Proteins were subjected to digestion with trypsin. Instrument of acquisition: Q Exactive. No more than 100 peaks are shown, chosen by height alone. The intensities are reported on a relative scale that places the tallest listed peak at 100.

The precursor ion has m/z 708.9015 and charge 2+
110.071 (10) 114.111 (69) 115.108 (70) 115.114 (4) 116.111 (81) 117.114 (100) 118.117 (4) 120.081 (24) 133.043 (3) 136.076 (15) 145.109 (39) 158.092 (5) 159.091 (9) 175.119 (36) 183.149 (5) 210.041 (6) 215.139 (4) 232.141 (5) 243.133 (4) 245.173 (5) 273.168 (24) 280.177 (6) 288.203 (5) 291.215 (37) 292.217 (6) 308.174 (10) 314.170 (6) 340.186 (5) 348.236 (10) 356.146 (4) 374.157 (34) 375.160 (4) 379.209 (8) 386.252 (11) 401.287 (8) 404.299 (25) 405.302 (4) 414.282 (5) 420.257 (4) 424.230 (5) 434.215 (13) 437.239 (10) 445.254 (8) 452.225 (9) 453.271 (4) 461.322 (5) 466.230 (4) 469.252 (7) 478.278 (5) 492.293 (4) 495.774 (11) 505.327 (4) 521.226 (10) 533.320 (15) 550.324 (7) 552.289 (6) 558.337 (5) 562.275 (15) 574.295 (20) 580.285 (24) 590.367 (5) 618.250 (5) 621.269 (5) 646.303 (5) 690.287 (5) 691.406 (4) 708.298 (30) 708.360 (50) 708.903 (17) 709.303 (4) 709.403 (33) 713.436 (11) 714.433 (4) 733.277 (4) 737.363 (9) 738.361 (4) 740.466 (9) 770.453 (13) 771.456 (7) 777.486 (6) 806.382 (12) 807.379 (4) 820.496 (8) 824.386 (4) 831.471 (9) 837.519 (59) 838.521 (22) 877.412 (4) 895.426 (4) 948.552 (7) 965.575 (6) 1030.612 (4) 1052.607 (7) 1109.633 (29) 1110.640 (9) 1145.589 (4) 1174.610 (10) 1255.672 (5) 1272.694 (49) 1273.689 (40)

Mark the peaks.
175.12 (y1), 288.20 (y2), 401.29 (y3), 740.47 (y6), 837.52 (y7), 965.58 (y8), 1052.61 (y9), 1109.63 (y10), 308.17 (b1), 452.23 (b3), 580.29 (b4), 158.09 (y1-NH3), 820.50 (y7-NH3), 948.55 (y8-NH3), 434.22 (b3-H2O), 562.28 (b4-H2O), 280.18 (a1), 424.23 (a3), 552.29 (a4), 708.90 (p^2), 340.19 (int PIE), 437.24 (int PPIE), 453.27 (int PIEL), 550.32 (int PPIEL), 136.08 (Y immonium), 145.11 (cleaved tag), 114.11 (reporter), 115.11 (reporter), 115.11 (reporter), 116.11 (reporter), 117.11 (reporter), 118.12 (reporter isotope), 838.52 (y7 isotope), 1110.64 (y10 isotope)

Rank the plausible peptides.
* [iTRAQ4plex]-YGSQPPIELLR: 99%

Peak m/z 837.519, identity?
The peak at m/z 837.519 is the ion y7, which here means the last 7 residues (PPIELLR), charge 1+.

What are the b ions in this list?
b1, b3 and b4.

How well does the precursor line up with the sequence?
The calculated m/z comes out at 708.9020, for an error of -0.7 ppm.